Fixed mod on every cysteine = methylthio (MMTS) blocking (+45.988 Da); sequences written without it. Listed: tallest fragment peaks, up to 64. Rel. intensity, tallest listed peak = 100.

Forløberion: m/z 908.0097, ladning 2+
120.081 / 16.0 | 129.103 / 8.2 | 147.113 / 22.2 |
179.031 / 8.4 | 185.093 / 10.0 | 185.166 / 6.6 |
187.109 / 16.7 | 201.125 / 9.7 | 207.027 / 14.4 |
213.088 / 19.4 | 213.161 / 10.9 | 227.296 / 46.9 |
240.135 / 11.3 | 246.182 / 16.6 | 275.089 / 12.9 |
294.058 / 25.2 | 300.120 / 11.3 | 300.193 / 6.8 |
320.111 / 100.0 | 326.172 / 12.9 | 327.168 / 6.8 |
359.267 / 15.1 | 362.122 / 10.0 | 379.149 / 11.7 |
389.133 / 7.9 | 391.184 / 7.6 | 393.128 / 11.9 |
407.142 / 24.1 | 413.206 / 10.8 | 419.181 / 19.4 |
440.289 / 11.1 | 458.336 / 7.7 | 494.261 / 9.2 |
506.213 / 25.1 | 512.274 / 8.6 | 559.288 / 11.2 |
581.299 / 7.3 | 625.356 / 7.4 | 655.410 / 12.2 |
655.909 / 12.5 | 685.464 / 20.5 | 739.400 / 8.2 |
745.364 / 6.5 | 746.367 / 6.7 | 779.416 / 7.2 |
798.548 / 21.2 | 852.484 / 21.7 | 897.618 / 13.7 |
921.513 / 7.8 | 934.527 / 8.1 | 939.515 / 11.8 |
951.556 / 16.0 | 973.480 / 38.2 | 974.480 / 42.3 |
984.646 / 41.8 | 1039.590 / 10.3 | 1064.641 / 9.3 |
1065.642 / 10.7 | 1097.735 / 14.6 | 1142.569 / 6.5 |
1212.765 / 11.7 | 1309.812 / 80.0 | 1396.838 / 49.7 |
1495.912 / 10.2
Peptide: GCIVSPDLSVLNLVIVK
Certainty: 99%
Bond coverage: 14 of 16 | Observed mass: 1814.005 Da
Annotation: 129.103 [y1-H2O], 147.113 [y1], 179.031 [a2], 185.093 [internal SP], 185.166 [internal IV-CO], 187.109 [internal VS], 201.125 [internal LS], 207.027 [b2], 213.088 [internal PD], 213.161 [internal IV], 246.182 [y2], 300.120 [internal SPD], 300.193 [internal IVS], 320.111 [b3], 326.172 [internal PDL], 359.267 [y3], 391.184 [a4], 413.206 [internal SPDL], 419.181 [b4], 440.289 [internal VLNL], 458.336 [y4], 506.213 [b5], 512.274 [internal PDLSV], 625.356 [internal PDLSVL], 655.410 [y12++], 655.909 [y12++ isotope], 685.464 [y6], 798.548 [y7], 897.618 [y8], 984.646 [y9], 1097.735 [y10], 1212.765 [y11], 1309.812 [y12], 1396.838 [y13], 1495.912 [y14]

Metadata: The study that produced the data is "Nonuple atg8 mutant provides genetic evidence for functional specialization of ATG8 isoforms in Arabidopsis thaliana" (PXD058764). The sample comes from Arabidopsis thaliana. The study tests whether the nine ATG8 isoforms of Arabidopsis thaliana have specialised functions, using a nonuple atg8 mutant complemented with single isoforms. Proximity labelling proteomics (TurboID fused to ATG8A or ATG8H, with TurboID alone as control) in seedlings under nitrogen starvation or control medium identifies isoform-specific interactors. Sample details: strain: Col-0; material: seedlings, 7-day-old; extract: streptavidin pull-down of biotinylated proteins, on-bead trypsin digest. enzyme=trypsin. Data were collected with HCD fragmentation on Orbitrap Exploris 480.